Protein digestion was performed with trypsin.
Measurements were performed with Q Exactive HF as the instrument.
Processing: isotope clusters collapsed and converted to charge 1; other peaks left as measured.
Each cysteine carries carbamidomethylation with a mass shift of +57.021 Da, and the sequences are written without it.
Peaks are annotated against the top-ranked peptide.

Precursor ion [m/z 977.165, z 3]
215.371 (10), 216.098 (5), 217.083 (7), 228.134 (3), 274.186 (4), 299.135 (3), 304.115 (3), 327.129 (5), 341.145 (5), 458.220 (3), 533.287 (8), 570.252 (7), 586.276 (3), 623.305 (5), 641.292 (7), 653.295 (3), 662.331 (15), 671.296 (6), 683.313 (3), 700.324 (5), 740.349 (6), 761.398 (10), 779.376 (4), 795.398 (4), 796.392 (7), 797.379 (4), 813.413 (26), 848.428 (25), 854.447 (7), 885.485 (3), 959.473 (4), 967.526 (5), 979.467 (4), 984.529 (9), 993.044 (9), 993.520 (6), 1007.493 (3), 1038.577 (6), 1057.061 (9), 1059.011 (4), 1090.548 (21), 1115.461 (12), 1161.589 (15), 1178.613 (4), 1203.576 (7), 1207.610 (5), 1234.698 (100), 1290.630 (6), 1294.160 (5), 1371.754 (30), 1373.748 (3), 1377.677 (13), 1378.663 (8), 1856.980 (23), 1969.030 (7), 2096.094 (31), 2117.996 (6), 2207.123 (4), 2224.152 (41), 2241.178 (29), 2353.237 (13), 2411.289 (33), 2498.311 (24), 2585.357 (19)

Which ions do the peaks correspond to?
| m/z | ion |
|---|---|
| 274.186 | y(2) +VR |
| 854.447 | y(7) |
| 967.526 | y(8) +L |
| 1038.577 | y(9) +A |
| 1234.698 | y(11) +PV |
| 1371.754 | y(12) +H |
| 885.485 | y(16)++ |
| 1856.980 | y(17) +S |
| 993.044 | y(18)++ +Q |
| 1057.061 | y(19)++ +Q |
| 2241.178 | y(20) +Q |
| 2411.289 | y(22) +GL |
| 2498.311 | y(23) +S |
| 2585.357 | y(24) +S |
| 216.098 | b(3) +GAS |
| 984.529 | y(18)-NH3++ |
| 2096.094 | y(19)-NH3 |
| 2224.152 | y(20)-NH3 |
| 327.129 | b(4)-H2O |
| 671.296 | b(8)-H2O |
| 217.083 | internal-SE |
| 304.115 | internal-SES |

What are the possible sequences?
  GASESSGLQQQSGDLLHPVALFNFTAVR, probability 99%